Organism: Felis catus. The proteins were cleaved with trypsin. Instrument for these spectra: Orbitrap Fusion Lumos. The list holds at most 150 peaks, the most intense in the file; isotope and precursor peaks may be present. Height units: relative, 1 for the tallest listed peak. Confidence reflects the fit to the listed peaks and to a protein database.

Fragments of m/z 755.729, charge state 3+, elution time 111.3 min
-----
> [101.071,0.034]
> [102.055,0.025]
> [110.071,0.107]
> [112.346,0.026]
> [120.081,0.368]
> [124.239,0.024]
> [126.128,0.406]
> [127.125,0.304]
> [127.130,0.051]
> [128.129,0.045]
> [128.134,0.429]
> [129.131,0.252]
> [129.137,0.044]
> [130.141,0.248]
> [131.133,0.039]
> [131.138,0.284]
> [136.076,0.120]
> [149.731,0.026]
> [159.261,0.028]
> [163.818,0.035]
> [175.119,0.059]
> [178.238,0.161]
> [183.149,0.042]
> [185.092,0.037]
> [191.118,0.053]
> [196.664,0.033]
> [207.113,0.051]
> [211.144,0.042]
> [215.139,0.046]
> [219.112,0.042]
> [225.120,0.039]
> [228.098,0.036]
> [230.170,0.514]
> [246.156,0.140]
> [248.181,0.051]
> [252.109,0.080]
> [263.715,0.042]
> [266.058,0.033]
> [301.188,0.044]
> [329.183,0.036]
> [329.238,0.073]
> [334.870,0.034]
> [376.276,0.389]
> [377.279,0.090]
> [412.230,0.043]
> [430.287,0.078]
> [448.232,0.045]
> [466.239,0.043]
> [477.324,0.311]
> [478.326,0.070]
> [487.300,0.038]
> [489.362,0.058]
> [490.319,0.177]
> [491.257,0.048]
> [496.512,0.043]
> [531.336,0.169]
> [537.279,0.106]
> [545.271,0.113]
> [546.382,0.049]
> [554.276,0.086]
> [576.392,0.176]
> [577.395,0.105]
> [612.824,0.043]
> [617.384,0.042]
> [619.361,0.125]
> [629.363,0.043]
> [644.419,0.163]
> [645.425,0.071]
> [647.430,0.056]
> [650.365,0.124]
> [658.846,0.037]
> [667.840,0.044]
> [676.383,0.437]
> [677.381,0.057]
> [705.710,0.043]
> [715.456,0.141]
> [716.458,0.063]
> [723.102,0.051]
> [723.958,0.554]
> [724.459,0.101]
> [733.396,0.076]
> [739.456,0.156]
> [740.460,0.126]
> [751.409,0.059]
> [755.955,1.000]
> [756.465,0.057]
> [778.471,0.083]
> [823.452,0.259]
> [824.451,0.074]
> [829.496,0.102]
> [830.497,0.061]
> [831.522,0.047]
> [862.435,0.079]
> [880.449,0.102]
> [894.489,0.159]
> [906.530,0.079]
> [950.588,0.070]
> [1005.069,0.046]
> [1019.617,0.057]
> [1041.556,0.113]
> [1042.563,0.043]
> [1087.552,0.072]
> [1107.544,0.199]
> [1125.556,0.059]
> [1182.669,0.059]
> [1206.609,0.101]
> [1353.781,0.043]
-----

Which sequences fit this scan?
NHTLALTETGSVFAFGENK(tmt)
Assignment confidence: firm, 99%

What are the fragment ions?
{"102.055": "E immonium", "110.071": "H immonium", "120.081": "F immonium", "126.128": "tag reporter", "127.125": "tag reporter", "127.130": "tag reporter", "128.129": "tag reporter", "128.134": "tag reporter", "129.131": "tag reporter", "129.137": "tag reporter", "130.141": "tag reporter", "131.133": "tag reporter", "131.138": "tag reporter", "191.118": "int FA-28", "215.139": "int TL", "219.112": "int FA", "230.170": "cleaved tag", "252.109": "b2", "376.276": "y1", "377.279": "y1 M+1", "412.230": "y5^2", "448.232": "b4-18", "466.239": "b4", "490.319": "y2", "491.257": "b9^2", "537.279": "b5", "554.276": "b11-18^2", "619.361": "y3", "650.365": "b6", "676.383": "y4", "677.381": "y4 M+1", "733.396": "b7-18", "751.409": "b7", "823.452": "y5", "824.451": "y5 M+1", "862.435": "b8-18", "880.449": "b8", "894.489": "y6", "1041.556": "y7", "1042.563": "y7 M+1", "1107.544": "b11-18", "1125.556": "b11", "1206.609": "b12-18"}

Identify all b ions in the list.
b2, b4, b5, b6, b7, b8, b9 and b11.

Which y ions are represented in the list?
y1, y2, y3, y4, y5, y6 and y7.

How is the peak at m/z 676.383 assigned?
The identity of the m/z 676.383 peak is y4: the last 4 residues (GENK), charge 1+.